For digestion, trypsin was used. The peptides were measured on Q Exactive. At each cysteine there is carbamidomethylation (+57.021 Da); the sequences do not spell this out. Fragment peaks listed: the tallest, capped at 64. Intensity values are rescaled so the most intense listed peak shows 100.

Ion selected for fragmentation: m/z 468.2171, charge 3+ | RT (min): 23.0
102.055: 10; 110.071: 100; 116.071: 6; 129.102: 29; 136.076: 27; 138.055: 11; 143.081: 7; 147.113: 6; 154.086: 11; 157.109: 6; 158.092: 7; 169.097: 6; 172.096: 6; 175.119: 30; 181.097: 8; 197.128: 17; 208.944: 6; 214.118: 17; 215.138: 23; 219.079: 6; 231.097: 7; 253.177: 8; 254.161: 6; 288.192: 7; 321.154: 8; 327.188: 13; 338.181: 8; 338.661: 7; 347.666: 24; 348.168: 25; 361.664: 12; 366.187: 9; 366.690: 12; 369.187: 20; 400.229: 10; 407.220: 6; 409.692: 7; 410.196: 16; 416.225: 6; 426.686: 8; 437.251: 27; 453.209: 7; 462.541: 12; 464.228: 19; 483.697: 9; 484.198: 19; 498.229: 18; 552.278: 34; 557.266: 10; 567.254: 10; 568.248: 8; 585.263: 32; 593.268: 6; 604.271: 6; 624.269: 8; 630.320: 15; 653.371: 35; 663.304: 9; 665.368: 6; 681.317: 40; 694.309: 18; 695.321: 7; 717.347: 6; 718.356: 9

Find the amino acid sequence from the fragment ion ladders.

The precursor is at m/z 468.2171, its charge is 3+, and its neutral mass is 1401.629 Da.

y series, read from the C-terminus, beginning at water plus a proton (19.018):
y1 175.119: +156.101 = R
y2 338.181: +163.062 = Y
y3 437.251: +99.070 = V
y4 552.278: +115.027 = D
y5 681.317: +129.039 = E
Whole peptide (MH+) minus the last y ion: 721.32 = a gap of unknown composition

b-ion ladder, read starting at the N-terminus, from a single proton (1.007):
b2 254.161: +253.154 = a gap (could be P + R, in either order)
b3 369.187: +115.026 = D
b4 498.229: +129.042 = E
b5 585.263: +87.034 = S

Joining the ladders at b 585.263 and y 681.317: 137.06 = H

Together the steps give [253.154]DESHEDVYR, with each open stretch written as its mass.

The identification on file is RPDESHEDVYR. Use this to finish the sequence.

The gap of 253.154 is RP, calculated 253.154.
The peptide's calculated mass is 1401.627 Da.

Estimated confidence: very strong, 99%
Annotated peaks: y(1) (175.119); y(2) (338.181); y(3) (437.251); y(4) (552.278); y(5) (681.317); y(6)++ (409.692); y(7)++ (453.209); b(2) (254.161); b(3) (369.187); b(4) (498.229); b(5) (585.263); b(6)++ (361.664); b(8)++ (483.697); y(1)-H2O (157.109); y(1)-NH3 (158.092); y(2)-NH3 (321.154); y(5)-H2O (663.304); b(5)-H2O (567.254); a(5) (557.266); p-NH3+++ (462.541); Imm-E (102.055); Imm-H (110.071); Imm-Y (136.076)